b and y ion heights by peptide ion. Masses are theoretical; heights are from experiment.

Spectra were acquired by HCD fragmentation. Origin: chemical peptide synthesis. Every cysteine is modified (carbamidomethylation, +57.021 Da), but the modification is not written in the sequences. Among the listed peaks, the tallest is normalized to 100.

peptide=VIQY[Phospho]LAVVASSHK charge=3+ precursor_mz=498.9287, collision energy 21
147.11 1 y(1)
213.16 25 b(2)
265.14 1 y(5)(2+)
314.67 17 y(6)(2+)
341.22 2 b(3)
364.21 6 y(7)(2+)
371.20 1 y(3)
399.73 1 y(8)(2+)
458.24 13 y(4)
529.27 31 y(5)
577.78 13 y(10)(2+)
584.25 2 b(4)
628.34 28 y(6)
641.81 100 y(11)(2+)
697.33 8 b(5)
698.36 31 y(12)(2+)
727.41 7 y(7)
768.37 27 b(6)
798.45 2 y(8)
867.44 21 b(7)

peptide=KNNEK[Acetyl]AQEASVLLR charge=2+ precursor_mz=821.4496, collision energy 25
175.12 29 y(1)
243.15 8 b(2)
288.20 19 y(2)
401.29 29 y(3)
486.23 25 b(4)
587.39 21 y(5)
656.34 31 b(5)
658.42 37 y(6)
727.37 17 b(6)
757.40 58 y(13)(2+)
787.47 39 y(7)
915.53 53 y(8)
984.47 18 b(8)
986.56 100 y(9)
1156.67 62 y(10)
1241.61 10 b(11)
1285.71 28 y(11)
1354.70 9 b(12)
1399.75 46 y(12)
1467.78 18 b(13)
1513.80 37 y(13)

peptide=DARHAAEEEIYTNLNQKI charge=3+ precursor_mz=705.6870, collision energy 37
132.10 3 y(1)
240.62 6 b(4)(2+)
260.20 18 y(2)
276.14 21 b(5)(2+)
311.66 23 b(6)(2+)
343.17 11 b(3)
376.18 45 b(7)(2+)
388.26 5 y(3)
440.70 68 b(8)(2+)
480.23 17 b(4)
502.30 15 y(4)
505.22 100 b(9)(2+)
551.27 19 b(5)
561.76 17 b(10)(2+)
615.38 7 y(5)
622.31 22 b(6)
643.29 3 b(11)(2+)
693.82 1 b(12)(2+)
729.43 10 y(6)
750.84 1 b(13)(2+)
751.35 18 b(7)
807.38 1 b(14)(2+)
830.47 17 y(7)
880.39 19 b(8)
993.54 14 y(8)
1009.43 53 b(9)
1106.62 3 y(9)
1122.52 10 b(10)
1285.58 2 b(11)

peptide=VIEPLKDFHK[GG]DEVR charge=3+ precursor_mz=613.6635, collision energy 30
175.12 7 y(1)
213.16 39 b(2)
274.19 13 y(2)
342.20 4 b(3)
403.23 7 y(3)
449.23 3 y(6)(2+)
518.26 9 y(4)
522.76 13 y(7)(2+)
580.28 4 y(8)(2+)
644.33 19 y(9)(2+)
700.87 9 y(10)(2+)
749.39 100 y(11)(2+)
760.39 14 y(5)
783.40 2 b(12)(2+)
795.46 3 b(7)
813.92 36 y(12)(2+)
870.46 8 y(13)(2+)
897.45 8 y(6)
1044.52 8 y(7)
1159.55 10 y(8)
1287.64 2 y(9)

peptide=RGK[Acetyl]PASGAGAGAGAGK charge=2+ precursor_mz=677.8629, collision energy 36
147.11 29 y(1)
204.13 100 y(2)
214.13 2 b(2)
275.17 35 y(3)
332.19 59 y(4)
384.24 23 b(3)
403.23 20 y(5)
412.72 34 b(9)(2+)
448.24 28 b(10)(2+)
460.25 26 y(6)
476.75 42 b(11)(2+)
512.27 13 b(12)(2+)
531.29 8 y(7)
540.78 7 b(13)(2+)
552.33 15 b(5)
588.31 13 y(8)
604.81 1 b(15)(2+)
639.36 10 b(6)
659.35 6 y(9)
696.38 13 b(7)
716.37 4 y(10)
767.42 21 b(8)
803.40 6 y(11)
824.44 38 b(9)
874.44 2 y(12)
895.47 27 b(10)
952.50 43 b(11)
971.49 10 y(13)
1023.53 26 b(12)
1080.55 40 b(13)
1151.59 37 b(14)
1208.61 25 b(15)

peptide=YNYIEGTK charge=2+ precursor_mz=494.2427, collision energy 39
147.11 63 y(1)
248.16 32 y(2)
278.11 80 b(2)
305.18 100 y(3)
434.22 83 y(4)
441.18 3 b(3)
547.31 46 y(5)
710.37 38 y(6)
824.41 14 y(7)

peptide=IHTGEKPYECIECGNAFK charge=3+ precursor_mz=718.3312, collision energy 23
147.11 4 y(1)
251.15 36 b(2)
294.18 3 y(2)
352.20 5 b(3)
528.26 3 b(9)(2+)
536.28 2 y(5)
549.74 2 y(9)(2+)
608.28 6 b(10)(2+)
664.82 7 b(11)(2+)
696.31 10 y(6)
729.34 4 b(12)(2+)
744.32 3 y(12)(2+)
808.37 5 y(13)(2+)
809.36 2 b(13)(2+)
825.36 11 y(7)
872.89 2 y(14)(2+)
894.89 3 b(15)(2+)
901.40 18 y(15)(2+)
930.41 6 b(16)(2+)
938.44 4 y(8)
951.92 100 y(16)(2+)
1003.94 1 b(17)(2+)
1020.45 2 y(17)(2+)
1098.47 5 y(9)
1227.51 2 y(10)
1487.63 4 y(12)

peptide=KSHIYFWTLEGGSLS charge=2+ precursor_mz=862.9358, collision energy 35
106.05 15 y(1)
110.07 57 imm(H)
216.13 15 b(2)
219.13 100 y(2)
306.17 15 y(3)
353.19 45 b(3)
420.21 14 y(5)
466.28 90 b(4)
481.75 17 b(7)(2+)
532.27 62 b(8)(2+)
588.81 41 b(9)(2+)
629.34 64 b(5)
653.33 36 b(10)(2+)
681.85 18 b(11)(2+)
710.36 16 b(12)(2+)
776.41 82 b(6)
962.49 75 b(7)
1063.54 79 b(8)
1176.62 52 b(9)
1305.66 24 b(10)